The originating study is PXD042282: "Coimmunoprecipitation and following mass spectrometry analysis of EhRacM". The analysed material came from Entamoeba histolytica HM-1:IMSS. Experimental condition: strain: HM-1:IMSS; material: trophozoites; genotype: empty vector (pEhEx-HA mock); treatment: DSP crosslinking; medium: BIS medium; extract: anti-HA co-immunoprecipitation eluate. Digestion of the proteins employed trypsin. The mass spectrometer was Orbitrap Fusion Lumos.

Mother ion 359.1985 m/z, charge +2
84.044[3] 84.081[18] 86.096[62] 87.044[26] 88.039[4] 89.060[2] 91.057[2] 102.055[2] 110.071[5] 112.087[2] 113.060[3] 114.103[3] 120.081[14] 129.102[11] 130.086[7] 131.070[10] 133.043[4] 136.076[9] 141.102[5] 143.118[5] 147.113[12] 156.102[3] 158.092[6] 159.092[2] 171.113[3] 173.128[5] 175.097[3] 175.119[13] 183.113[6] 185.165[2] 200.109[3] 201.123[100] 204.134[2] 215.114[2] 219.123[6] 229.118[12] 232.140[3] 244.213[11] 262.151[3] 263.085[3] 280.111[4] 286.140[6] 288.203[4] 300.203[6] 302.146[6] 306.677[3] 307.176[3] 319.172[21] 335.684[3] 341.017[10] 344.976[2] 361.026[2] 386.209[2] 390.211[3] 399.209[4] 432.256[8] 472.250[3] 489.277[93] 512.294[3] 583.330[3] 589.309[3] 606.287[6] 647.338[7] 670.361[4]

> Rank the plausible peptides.
DLGISGR
P(correct): 0.98

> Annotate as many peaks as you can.
86.096 immonium L/I | 88.039 a1 | 112.087 immonium R-NH3 | 143.118 internal LG-CO | 158.092 y1-NH3 | 171.113 internal LG | 175.119 y1 | 201.123 a2 | 215.114 y2-NH3 | 229.118 b2 | 232.140 y2 | 286.140 b3 | 302.146 y3-NH3 | 319.172 y3 | 432.256 y4 | 472.250 y5-NH3 | 489.277 y5

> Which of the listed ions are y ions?
y1, y2, y3, y4 and y5.